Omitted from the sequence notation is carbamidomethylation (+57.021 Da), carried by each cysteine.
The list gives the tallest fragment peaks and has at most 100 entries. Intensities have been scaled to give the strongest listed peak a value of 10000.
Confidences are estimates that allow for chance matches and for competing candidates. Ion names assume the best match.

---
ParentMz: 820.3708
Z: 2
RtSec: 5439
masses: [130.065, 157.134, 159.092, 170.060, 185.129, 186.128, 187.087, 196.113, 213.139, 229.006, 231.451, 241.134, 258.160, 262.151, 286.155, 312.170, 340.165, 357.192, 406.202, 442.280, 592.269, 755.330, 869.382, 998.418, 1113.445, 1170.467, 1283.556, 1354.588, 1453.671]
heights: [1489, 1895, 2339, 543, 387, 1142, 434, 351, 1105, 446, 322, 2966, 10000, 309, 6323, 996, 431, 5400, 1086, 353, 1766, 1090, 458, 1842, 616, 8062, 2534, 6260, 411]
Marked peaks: 262.151 y2 | 406.202 y4 | 592.269 y6 | 755.330 y7 | 869.382 y8 | 998.418 y9 | 1113.445 y10 | 1170.467 y11 | 1283.556 y12 | 1354.588 y13 | 286.155 b2 | 357.192 b3 | 258.160 a2 | 157.134 internal AI-CO | 185.129 internal AI | 159.092 imm(W)
Best match: WVAIGDENYGEGSSR (near certain, 99%)
Mods: none
Precursor error: -0.2 ppm
Intensity explained: 82%
Bond coverage: 10 of 14
Protein match: Probable aconitate hydratase, mitochondrial (aco-2, P34455)
Location: 651-665
Measured neutral mass: 1638.727 Da
Residues the ladder does not order: W1-V2, G10-E11, G12-S13, S14-R15

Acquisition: organism=Caenorhabditis elegans. Conditions of this sample: material: whole animals, neuronal proteins labelled by TurboID; genotype: pkc-1(nj3) loss of function; pan-neuronal TurboID; time: young adult; extract: streptavidin-enriched proteins, total peptides. Proteolysis was carried out with trypsin. For these measurements the instrument was Q Exactive HF and fragmentation was done by HCD.